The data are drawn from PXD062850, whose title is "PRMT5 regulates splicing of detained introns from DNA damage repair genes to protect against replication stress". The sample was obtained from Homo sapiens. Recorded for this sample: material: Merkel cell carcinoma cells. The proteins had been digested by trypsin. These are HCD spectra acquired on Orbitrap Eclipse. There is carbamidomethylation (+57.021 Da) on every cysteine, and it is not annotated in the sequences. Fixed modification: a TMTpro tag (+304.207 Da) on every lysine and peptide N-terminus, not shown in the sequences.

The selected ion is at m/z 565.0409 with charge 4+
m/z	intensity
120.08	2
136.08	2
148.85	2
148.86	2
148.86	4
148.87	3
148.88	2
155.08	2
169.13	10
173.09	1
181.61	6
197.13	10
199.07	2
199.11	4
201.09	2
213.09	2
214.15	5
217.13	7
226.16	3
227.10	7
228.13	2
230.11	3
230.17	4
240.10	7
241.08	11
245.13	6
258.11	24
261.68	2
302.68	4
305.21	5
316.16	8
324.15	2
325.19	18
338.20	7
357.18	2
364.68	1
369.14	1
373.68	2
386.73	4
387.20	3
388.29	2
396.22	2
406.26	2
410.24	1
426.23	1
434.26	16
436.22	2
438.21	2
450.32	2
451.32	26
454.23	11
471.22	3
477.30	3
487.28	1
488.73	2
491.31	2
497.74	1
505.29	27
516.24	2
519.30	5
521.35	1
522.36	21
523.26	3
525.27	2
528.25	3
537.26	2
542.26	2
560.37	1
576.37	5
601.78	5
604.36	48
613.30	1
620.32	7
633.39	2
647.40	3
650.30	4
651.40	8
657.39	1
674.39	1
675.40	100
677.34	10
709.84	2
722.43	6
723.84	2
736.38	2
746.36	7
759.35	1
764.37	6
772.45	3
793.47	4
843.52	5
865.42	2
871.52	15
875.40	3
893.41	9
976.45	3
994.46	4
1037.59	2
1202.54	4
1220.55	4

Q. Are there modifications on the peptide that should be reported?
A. No, none.

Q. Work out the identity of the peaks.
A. 120.08 imm(F); 226.16 y1++; 261.68 y2++; 305.21 whole tag; 316.16 internal-PFA; 324.15 internal-PEP; 387.20 internal-PFAA; 406.26 a1; 434.26 b1; 451.32 y1; 471.22 internal-PEPF; 477.30 a2; 487.28 b2-H2O; 505.29 b2; 516.24 internal-PFAAE; 519.30 y7++; 522.36 y2; 542.26 internal-PEPFA; 613.30 internal-PEPFAA; 620.32 b3; 633.39 y3-H2O; 651.40 y3; 677.34 b4; 722.43 y4; 736.38 a5; 746.36 b5-H2O; 764.37 b5; 793.47 y5; 865.42 a6; 875.40 b6-H2O; 893.41 b6; 976.45 b7-H2O; 994.46 b7; 1037.59 y7; 1202.54 b9-H2O; 1220.55 b9

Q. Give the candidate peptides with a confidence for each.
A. EADGSETPEPFAAEAK, confident, 99%

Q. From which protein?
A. Staphylococcal nuclease domain-containing protein 1 (SND1, Q7KZF4), residues 234 to 249.

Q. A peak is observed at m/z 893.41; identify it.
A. m/z 893.41 is assigned as b6, that is, the first 6 residues (EADGSE), charge 1+.